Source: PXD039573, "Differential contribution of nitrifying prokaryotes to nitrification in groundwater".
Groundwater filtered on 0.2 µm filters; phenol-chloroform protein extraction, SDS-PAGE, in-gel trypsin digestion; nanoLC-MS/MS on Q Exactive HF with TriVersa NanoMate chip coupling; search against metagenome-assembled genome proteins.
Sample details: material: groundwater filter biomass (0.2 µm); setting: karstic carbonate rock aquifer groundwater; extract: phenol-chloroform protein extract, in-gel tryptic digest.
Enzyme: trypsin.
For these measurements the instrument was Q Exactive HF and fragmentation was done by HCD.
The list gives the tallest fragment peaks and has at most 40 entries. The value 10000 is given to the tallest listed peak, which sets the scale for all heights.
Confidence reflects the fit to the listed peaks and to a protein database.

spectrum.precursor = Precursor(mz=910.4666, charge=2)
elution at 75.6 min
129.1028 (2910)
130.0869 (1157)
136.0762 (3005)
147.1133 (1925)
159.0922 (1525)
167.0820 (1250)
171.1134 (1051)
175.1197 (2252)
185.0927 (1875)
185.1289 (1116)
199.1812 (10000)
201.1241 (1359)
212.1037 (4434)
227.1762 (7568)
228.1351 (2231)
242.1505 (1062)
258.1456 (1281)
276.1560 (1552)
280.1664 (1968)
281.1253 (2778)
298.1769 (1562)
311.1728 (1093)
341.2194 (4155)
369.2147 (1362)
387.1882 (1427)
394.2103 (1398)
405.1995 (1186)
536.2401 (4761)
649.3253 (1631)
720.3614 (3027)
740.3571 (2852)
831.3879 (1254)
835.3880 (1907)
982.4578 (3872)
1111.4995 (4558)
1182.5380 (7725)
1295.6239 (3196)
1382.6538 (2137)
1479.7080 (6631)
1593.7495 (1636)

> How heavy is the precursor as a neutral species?
From (m/z − 1.00728) × 2 we get 1818.919 Da.

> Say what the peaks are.
147.1133 = y_1 +K | 276.1560 = y_2 +E | 405.1995 = y_3 +E | 536.2401 = y_4 +M | 649.3253 = y_5 +I | 720.3614 = y_6 +A | 835.3880 = y_7 +D | 982.4578 = y_8 +F | 1111.4995 = y_9 +E | 1182.5380 = y_10 +A | 1295.6239 = y_11 +L | 1382.6538 = y_12 +S | 1479.7080 = y_13 +P | 740.3571 = y_13++ | 1593.7495 = y_14 +N | 227.1762 = b_2 +II | 341.2194 = b_3 +N | 129.1028 = y_1-H2O | 130.0869 = y_1-NH3 | 258.1456 = y_2-H2O | 387.1882 = y_3-H2O | 199.1812 = a_2 | 167.0820 = int. PS-H2O | 185.0927 = int. PS | 185.1289 = int. LA | 201.1241 = int. SL | 212.1037 = int. NP | 228.1351 = int. IN | 280.1664 = int. PSL-H2O | 298.1769 = int. PSL | 369.2147 = int. PSLA

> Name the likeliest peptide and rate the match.
IINPSLAEFDAIMEEK - secure

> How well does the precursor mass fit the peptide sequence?
Theoretical m/z = 910.4610, thus error = +6.2 ppm.

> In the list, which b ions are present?
b2 and b3.